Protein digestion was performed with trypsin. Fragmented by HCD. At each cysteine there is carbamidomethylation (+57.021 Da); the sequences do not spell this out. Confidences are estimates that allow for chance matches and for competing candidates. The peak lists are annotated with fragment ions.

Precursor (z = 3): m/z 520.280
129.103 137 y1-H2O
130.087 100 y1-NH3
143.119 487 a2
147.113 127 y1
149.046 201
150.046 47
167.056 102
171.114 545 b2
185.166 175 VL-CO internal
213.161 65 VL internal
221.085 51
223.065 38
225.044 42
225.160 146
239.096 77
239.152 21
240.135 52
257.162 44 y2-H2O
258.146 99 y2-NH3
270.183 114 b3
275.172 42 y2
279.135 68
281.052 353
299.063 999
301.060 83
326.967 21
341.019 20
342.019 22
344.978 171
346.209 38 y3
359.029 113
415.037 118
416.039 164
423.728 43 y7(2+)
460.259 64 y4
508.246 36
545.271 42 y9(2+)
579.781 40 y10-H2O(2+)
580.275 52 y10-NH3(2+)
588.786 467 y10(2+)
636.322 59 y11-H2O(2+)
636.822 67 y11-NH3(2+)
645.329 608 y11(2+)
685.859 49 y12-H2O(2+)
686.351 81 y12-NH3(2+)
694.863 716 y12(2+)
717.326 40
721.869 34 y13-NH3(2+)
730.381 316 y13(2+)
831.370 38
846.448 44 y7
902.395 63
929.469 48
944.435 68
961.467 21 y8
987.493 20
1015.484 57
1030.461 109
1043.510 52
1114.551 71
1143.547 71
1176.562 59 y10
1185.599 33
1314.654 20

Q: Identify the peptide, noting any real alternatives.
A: VAVLSQN(deam)RTENAQK 95%

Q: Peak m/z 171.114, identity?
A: m/z 171.114 is labelled b2, which refers to the first 2 residues (VA), charge 1+.

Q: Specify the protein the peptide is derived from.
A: Acetyl-CoA acetyltransferase, cytosolic (ACAT2, Q9BWD1), residues 181 to 194.

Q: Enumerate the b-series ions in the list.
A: b2 and b3.